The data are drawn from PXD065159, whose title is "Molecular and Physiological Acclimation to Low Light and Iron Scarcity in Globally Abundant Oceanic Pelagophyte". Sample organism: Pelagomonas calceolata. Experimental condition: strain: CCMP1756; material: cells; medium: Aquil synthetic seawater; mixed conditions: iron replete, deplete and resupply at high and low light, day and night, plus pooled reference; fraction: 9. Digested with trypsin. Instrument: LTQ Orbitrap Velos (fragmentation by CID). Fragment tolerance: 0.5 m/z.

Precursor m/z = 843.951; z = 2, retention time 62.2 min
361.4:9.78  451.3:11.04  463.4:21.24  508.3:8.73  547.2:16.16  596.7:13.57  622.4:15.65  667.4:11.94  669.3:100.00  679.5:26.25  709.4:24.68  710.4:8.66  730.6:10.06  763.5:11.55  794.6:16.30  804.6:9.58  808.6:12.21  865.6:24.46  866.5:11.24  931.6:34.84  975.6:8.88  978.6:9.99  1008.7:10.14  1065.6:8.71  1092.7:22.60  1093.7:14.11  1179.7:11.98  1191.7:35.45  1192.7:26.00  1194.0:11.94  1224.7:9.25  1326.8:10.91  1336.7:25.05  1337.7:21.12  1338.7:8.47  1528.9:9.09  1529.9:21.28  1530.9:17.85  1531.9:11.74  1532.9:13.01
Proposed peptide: (tmt)-MFNSLWSESK(tmt)
ID confidence: 99%
Formula: C71[13C]8H121N15[15N]2O21S; Theoretical neutral mass: 1685.8853 Da; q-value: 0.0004; Precursor neutral mass: 1685.887 Da; Order not shown by the fragments: S7-E8, S9-K10
Peaks accounted for: 361.4: b1, 463.4: y2, 508.3: b2, 622.4: b3, 679.5: y4, 709.4: b4, 710.4: b4 M+1, 804.6: b5-H2O, 865.6: y5, 866.5: y5 M+1, 978.6: y6, 1008.7: b6, 1065.6: y7, 1179.7: y8, 1224.7: b8, 1326.8: y9